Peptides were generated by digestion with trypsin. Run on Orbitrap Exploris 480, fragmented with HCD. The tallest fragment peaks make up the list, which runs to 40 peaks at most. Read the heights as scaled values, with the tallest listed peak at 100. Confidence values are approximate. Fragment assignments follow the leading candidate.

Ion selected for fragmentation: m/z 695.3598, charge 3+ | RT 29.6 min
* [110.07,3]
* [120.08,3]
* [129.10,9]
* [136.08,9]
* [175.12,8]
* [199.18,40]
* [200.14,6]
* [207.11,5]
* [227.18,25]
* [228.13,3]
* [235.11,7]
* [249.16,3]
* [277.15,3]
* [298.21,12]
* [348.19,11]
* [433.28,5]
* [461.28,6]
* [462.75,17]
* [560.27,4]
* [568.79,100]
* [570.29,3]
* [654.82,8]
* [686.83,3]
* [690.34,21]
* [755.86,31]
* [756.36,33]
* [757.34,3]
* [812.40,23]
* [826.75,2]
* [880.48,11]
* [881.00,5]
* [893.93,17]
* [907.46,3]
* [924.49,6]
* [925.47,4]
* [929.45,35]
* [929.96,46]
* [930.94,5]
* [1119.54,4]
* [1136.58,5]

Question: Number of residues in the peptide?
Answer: 18 residues in total.

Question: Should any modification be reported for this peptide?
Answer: No, nothing to report.

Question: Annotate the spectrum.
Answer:
175.12  y(1)
924.49  y(7)
462.75  y(7)^2+
1136.58  y(9)
568.79  y(9)^2+
654.82  y(11)^2+
690.34  y(12)^2+
755.86  y(13)^2+
812.40  y(14)^2+
893.93  y(15)^2+
929.45  y(16)^2+
227.18  b(2)
298.21  b(3)
461.28  b(4)
560.27  y(9)-17^2+
199.18  a(2)
433.28  a(4)
207.11  AY-28 internal
235.11  AY internal
249.16  YL-28 internal
277.15  YL internal
348.19  IAY internal
136.08  immonium Y
756.36  y(13)^2+ iso1
929.96  y(16)^2+ iso1

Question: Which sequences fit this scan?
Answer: LIAYLMAGDPDYETSLRR
How sure: 0.99

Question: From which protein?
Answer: Tryptophan synthase alpha chain (trpA, A0A8S0WGP0), residues 19 to 36.

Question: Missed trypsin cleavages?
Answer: The enzyme failed to cut after R17, giving a count of 1.

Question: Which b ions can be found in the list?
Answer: b2, b3 and b4.